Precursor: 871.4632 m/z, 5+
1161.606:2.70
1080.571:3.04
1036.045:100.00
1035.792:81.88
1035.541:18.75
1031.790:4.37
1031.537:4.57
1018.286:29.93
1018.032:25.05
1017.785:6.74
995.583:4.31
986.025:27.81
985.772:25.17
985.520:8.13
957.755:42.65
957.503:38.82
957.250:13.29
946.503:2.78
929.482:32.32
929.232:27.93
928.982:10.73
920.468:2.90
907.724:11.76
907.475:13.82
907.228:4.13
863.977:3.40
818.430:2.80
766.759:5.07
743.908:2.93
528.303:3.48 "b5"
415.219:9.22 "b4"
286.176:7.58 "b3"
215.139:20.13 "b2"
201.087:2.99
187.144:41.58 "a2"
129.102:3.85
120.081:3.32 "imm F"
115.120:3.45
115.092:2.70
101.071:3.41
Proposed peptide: TLAEILSGAIDRNYEDSVVFGREGLVGPRPAKEIGMHSLR
How sure: 60%
Observed mass: 4352.280 Da

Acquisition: The sample comes from Akkermansia muciniphila ATCC BAA-835. The sample: strain: MucT (ATCC BAA-835); material: cells; medium: basal medium; treatment: vehicle control; time: 21 h. Peptides were produced with trypsin as the protease. Instrument: Orbitrap Exploris 480, HCD.